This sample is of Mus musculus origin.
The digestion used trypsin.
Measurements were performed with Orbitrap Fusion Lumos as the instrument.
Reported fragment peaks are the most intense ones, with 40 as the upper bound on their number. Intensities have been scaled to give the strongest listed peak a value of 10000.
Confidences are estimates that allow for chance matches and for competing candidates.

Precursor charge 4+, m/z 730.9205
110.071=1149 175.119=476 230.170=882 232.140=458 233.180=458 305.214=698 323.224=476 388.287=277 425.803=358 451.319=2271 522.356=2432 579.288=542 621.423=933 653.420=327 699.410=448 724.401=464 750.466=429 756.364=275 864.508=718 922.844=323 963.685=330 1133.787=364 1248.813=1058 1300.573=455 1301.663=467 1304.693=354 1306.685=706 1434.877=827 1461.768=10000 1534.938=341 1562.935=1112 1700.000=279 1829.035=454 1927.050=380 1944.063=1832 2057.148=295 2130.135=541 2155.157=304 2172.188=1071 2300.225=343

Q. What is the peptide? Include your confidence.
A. (+304.21)-K(+304.21)IIK(+42.01)DGEQHEDLNEVAK(+304.21)
Assignment confidence: highly likely

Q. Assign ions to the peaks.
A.
110.071  imm. H
305.214  cleaved tag
425.803  b2++
451.319  y1+
522.356  y2+
621.423  y3+
653.420  b6++
724.401  b13+++
750.466  y4+
864.508  y5+
963.685  b3+
1133.787  b4+
1248.813  b5+
1434.877  b7+
1534.938  a8+
1562.935  b8+
1700.000  b9+
1829.035  b10+
1927.050  b11-NH3+
1944.063  b11+
2057.148  b12+
2300.225  b14+

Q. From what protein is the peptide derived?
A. Apoptosis-inducing factor 1, mitochondrial (Aifm1, Q9Z0X1), residues 589 to 605; the same sequence is also encoded elsewhere (other genes: 1).